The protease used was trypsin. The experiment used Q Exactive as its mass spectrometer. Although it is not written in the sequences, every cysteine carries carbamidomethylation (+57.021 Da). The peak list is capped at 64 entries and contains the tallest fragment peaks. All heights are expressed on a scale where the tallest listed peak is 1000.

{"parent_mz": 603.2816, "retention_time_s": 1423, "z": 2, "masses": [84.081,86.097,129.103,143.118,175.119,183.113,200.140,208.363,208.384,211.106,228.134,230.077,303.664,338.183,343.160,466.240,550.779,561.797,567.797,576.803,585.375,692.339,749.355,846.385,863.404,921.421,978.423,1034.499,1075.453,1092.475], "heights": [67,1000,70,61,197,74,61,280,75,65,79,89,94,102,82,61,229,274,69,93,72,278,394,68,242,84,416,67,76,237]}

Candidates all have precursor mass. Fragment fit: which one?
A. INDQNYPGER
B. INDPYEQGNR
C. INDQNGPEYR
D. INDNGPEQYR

Chosen: D (INDNGPEQYR).

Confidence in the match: secure, 99%
Peaks accounted for:
175.12  y1
338.18  y2
466.24  y3
692.34  y5
749.36  y6
863.40  y7
978.42  y8
1092.48  y9
228.13  b2
343.16  b3
846.39  y7-NH3
1075.45  y9-NH3
211.11  b2-NH3
200.14  a2
230.08  int(ND)
86.10  imm(L/I)